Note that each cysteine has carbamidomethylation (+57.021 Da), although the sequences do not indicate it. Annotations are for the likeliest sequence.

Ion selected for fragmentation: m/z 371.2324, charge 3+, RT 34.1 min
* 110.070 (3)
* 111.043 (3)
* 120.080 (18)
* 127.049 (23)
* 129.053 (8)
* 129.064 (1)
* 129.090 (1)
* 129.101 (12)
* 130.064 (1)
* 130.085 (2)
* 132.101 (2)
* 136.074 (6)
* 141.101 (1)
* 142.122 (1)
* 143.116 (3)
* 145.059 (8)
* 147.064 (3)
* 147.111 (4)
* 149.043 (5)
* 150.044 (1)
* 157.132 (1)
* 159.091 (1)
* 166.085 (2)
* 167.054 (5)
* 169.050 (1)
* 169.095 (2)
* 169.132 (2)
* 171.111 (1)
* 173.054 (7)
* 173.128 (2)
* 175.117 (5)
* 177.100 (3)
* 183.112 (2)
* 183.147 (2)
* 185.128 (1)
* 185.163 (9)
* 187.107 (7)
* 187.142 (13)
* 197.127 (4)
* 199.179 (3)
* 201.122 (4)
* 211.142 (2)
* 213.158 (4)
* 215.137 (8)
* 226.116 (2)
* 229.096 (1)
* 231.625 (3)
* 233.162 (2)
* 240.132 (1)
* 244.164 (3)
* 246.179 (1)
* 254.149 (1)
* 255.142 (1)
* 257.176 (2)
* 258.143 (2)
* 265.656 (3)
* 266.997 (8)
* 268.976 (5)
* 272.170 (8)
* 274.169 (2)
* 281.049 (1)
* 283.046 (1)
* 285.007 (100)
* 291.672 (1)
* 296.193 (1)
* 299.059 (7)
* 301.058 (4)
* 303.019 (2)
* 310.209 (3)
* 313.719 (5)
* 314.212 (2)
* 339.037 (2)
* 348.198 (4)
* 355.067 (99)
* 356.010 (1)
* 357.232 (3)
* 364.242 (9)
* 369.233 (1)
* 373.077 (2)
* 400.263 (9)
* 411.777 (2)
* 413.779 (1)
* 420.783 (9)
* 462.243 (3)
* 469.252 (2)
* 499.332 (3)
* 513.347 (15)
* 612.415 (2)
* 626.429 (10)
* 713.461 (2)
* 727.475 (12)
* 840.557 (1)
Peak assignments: {"175.117": "y1", "272.170": "y2", "400.263": "y3", "499.332": "y4", "612.415": "y5", "713.461": "y6", "357.232": "y6++", "413.779": "y7++", "173.054": "b2", "255.142": "y2-NH3", "145.059": "a2", "258.143": "a3"}
Sequence: GDILTLVKPR 0.90
Mods: none
Elemental formula: C50H90N14O14
Explained intensity: 9%
Bonds covered: 8 of 9
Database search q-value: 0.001
Order taken from the database: G1-D2

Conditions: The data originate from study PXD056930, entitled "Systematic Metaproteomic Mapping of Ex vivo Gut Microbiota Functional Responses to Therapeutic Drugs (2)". The sample: organism: human gut metagenome; material: feces (ex vivo cultured gut microbiota). Enzyme: trypsin. The peptide ions were fragmented by HCD; the mass spectrometer was Orbitrap Exploris 480.